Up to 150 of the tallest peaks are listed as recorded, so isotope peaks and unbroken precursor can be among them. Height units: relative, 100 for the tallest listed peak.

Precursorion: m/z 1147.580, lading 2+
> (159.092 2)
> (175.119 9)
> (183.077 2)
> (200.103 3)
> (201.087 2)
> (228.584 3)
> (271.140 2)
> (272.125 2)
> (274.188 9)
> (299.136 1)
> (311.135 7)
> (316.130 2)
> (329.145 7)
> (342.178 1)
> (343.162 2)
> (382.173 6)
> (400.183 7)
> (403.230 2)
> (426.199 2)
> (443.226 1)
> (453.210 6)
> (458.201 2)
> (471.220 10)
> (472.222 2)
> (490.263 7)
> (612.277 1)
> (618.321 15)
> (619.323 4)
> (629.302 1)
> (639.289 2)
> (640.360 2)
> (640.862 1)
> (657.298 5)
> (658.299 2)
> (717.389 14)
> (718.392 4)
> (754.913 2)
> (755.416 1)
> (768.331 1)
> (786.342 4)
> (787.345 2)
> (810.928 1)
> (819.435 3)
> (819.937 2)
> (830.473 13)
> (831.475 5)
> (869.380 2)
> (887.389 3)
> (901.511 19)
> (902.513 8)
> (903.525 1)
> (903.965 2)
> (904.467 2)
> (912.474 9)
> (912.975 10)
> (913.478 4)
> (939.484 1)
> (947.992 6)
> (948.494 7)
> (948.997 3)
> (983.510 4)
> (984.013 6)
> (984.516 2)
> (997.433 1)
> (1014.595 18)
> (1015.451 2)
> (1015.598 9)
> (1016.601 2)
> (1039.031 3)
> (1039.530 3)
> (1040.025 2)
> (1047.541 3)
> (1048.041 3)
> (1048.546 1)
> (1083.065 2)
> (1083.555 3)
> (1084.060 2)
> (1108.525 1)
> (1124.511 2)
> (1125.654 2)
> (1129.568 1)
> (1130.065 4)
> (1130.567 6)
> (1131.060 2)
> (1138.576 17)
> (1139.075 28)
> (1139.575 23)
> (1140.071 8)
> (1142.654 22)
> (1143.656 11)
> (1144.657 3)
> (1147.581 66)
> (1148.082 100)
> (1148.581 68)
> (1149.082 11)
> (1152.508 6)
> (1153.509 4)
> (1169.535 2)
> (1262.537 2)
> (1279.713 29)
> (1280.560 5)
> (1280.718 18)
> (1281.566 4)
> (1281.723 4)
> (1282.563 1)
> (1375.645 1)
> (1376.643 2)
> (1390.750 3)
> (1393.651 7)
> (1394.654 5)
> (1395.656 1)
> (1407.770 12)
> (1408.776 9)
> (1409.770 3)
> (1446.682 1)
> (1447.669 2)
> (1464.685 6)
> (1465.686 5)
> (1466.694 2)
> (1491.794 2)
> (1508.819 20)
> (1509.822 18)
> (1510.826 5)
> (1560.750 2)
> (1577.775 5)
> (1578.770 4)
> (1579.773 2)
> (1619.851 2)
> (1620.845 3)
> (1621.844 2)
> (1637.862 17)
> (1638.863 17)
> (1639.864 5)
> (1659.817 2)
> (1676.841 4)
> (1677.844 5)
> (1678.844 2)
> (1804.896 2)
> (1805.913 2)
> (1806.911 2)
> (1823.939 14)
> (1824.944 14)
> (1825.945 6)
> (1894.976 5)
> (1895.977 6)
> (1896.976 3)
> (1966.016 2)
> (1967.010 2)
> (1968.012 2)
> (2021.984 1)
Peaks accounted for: [(1148.082, "precursor^2+i"), (1148.581, "precursor^2+2i"), (1147.581, "precursor^2"), (1279.713, "y11"), (1139.075, "precursor-17^2"), (1139.575, "precursor-17^2+i"), (1142.654, "y10"), (1508.819, "y13"), (901.511, "y8"), (1509.822, "y13+i"), (1014.595, "y9"), (1280.718, "y11+i"), (1637.862, "y14"), (1638.863, "y14+i"), (1138.576, "precursor-18^2"), (618.321, "y5"), (717.389, "y6"), (1823.939, "y15"), (1824.944, "y15+i"), (830.473, "y7"), (1407.770, "y12"), (1143.656, "y10+i"), (1149.082, "precursor^2+3i"), (471.220, "b5"), (912.975, "y15^2+i"), (175.119, "y1"), (912.474, "y15^2"), (274.188, "y2"), (1408.776, "y12+i"), (1015.598, "y9+i"), (1140.071, "precursor-17^2+2i"), (902.513, "y8+i"), (311.135, "b3-18"), (1393.651, "b12"), (329.145, "b3"), (490.263, "y4"), (948.494, "y16^2+i"), (400.183, "b4"), (1464.685, "b13"), (984.013, "y17^2+i"), (1152.508, "b10"), (1825.945, "y15+2i"), (382.173, "b4-18"), (1895.977, "y16+i"), (453.210, "b5-18"), (947.992, "y16^2"), (657.298, "b6"), (1677.844, "b15+i"), (1577.775, "b14"), (1465.686, "b13+i"), (1639.864, "y14+2i"), (1894.976, "y16"), (1510.826, "y13+2i"), (1280.560, "b11"), (1394.654, "b12+i"), (831.475, "y7+i"), (1676.841, "b15"), (1281.566, "b11+i"), (1578.770, "b14+i"), (786.342, "b7"), (1281.723, "y11+2i"), (983.510, "y17^2"), (619.323, "y5+i"), (718.392, "y6+i"), (913.478, "y15^2+2i"), (1153.509, "b10+i"), (1039.530, "y18-17^2+i"), (200.103, "internal AQ"), (1047.541, "y18^2"), (1409.770, "y12+2i"), (948.997, "y16^2+2i"), (1144.657, "y10+2i"), (1620.845, "y14-17"), (1039.031, "y18-17^2"), (819.435, "y14^2"), (887.389, "b8"), (1896.976, "y16+2i"), (1390.750, "y12-17"), (1048.041, "y18^2+i"), (819.937, "y14^2+i"), (1806.911, "b16+2i"), (271.140, "internal AQA"), (1967.010, "y17+i"), (984.516, "y17^2+2i"), (869.380, "b8-18"), (787.345, "b7+i"), (1678.844, "b15+2i"), (403.230, "y3"), (1805.913, "b16+i"), (201.087, "b2"), (1124.511, "a10"), (658.299, "b6+i"), (1804.896, "b16"), (903.965, "y15-17^2"), (640.360, "y11^2"), (1083.065, "y19^2"), (1619.851, "y14-18"), (639.289, "b6-18"), (1040.025, "y18-17^2+2i"), (904.467, "y15-17^2+i"), (1966.016, "y17"), (316.130, "internal WE"), (1491.794, "y13-17"), (159.092, "imm W"), (754.913, "y13^2"), (1015.451, "b9"), (1560.750, "b14-17"), (1579.773, "b14+2i"), (183.077, "b2-18"), (1621.844, "y14-17+i"), (1016.601, "y9+2i"), (1466.694, "b13+2i"), (1659.817, "b15-17"), (1376.643, "b12-18+i"), (1447.669, "b13-17"), (1968.012, "y17+2i"), (472.222, "b5+i"), (458.201, "internal AAWE"), (1282.563, "b11+2i"), (342.178, "internal AQAA"), (1395.656, "b12+2i"), (443.226, "a5"), (640.862, "y11^2+i"), (1048.546, "y18^2+2i"), (755.416, "y13^2+i"), (997.433, "b9-18"), (629.302, "a6"), (1375.645, "b12-18"), (810.928, "y14-17^2"), (1446.682, "b13-18"), (768.331, "b7-18"), (939.484, "y16-17^2")]
Proposed peptide: EAQAAWETQHQLALVQSEVR
How sure: almost certain, 99%
Modifications: none
Calculated mass: 2293.1451 Da
Share of listed intensity explained: 96%
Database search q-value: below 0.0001
Source protein: Centrobin (CNTROB, Q8N137)
Residues the ladder does not order: none

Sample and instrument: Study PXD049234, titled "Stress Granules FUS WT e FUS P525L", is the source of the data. Material from Homo sapiens was analysed. Sample conditions: material: stress granule immunoprecipitate; genotype: FUS P525L; treatment: anti-GFP pull-down (GFP-G3BP1); stress: sodium arsenite 0.5 mM. enzyme=trypsin. Fragment spectra were generated by HCD and measured on Orbitrap Exploris 480.